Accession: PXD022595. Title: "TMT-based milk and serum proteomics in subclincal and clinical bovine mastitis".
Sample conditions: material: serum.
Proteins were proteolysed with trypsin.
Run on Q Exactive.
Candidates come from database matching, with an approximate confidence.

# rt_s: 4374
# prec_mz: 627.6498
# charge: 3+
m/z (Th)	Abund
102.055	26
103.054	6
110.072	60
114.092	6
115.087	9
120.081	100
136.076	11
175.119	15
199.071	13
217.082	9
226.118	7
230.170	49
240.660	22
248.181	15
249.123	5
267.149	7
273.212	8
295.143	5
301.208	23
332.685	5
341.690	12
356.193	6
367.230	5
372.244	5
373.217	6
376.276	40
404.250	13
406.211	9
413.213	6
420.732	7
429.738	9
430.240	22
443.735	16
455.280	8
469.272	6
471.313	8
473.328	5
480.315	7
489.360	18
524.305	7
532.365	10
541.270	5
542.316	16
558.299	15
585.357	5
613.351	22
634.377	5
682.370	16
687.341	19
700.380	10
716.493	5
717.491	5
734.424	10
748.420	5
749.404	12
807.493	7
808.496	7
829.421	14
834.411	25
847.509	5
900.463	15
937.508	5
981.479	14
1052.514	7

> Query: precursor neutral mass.
1879.928 Da, where the mass equals 3 times (m/z − 1.00728).

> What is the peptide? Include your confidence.
(tmt)-APGSASEAFFEQGPTR
Est. probability: 0.99

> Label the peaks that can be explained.
175.12 is y1+; 373.22 is y3+; 430.24 is y4+; 558.30 is y5+; 687.34 is y6+; 834.41 is y7+; 981.48 is y8+; 1052.51 is y9+; 301.21 is b1+; 455.28 is b3+; 542.32 is b4+; 613.35 is b5+; 700.38 is b6+; 829.42 is b7+; 900.46 is b8+; 356.19 is y3-NH3+; 413.21 is y4-NH3+; 541.27 is y5-NH3+; 524.31 is b4-H2O+; 682.37 is b6-H2O+; 273.21 is a1+; 585.36 is a5+; 199.07 is SE-H2O internal; 217.08 is SE internal; 267.15 is FF-CO internal; 295.14 is FF internal; 102.06 is immonium E; 120.08 is immonium F; 230.17 is intact tag